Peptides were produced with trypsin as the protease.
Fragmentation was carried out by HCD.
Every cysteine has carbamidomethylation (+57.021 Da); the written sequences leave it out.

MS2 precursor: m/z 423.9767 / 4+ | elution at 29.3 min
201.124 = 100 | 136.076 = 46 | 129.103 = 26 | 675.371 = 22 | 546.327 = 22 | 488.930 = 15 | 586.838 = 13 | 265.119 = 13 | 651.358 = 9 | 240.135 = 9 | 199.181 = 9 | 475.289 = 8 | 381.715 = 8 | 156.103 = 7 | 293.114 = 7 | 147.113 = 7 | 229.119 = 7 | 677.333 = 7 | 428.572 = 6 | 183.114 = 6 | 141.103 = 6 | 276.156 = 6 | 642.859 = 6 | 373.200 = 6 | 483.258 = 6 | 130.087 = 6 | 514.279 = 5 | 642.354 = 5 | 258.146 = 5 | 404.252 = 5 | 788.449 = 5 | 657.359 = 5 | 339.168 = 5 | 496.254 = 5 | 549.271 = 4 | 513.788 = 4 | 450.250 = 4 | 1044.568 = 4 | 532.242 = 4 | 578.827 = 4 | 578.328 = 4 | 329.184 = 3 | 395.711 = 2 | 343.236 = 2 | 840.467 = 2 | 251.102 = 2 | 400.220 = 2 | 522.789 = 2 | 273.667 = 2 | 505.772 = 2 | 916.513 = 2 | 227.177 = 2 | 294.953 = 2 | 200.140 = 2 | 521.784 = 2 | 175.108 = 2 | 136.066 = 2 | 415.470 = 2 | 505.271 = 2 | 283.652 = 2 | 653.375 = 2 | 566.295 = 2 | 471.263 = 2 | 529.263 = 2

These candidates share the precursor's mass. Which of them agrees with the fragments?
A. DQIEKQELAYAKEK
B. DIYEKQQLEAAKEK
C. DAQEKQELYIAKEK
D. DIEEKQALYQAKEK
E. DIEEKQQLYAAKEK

Candidate B: DIYEKQQLEAAKEK. Matched fragment ions of the b and y series: 4 for A, 15 for B, 4 for C, 6 for D and 8 for E.

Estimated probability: 0.99
Marked peaks: 129.10 is y1-H2O, 130.09 is y1-NH3, 136.08 is imm(Y), 147.11 is y1, 200.14 is internal AK, 201.12 is a2, 229.12 is b2, 258.15 is y2-H2O, 265.12 is internal YE-CO, 273.67 is y5++, 276.16 is y2, 293.11 is internal YE, 329.18 is y6-H2O++, 400.22 is internal EAAK, 404.25 is y3, 450.25 is y8-NH3++, 475.29 is y4, 488.93 is y12+++, 513.79 is y9-H2O++, 514.28 is y9-NH3++, 522.79 is y9++, 546.33 is y5, 549.27 is internal YEKQ, 578.33 is y10-NH3++, 578.83 is y10-NH3++ isotope, 586.84 is y10++, 642.35 is y11-H2O++, 642.86 is y11-H2O++ isotope, 651.36 is y11++, 657.36 is y6-H2O, 675.37 is y6, 788.45 is y7, 916.51 is y8, 1044.57 is y9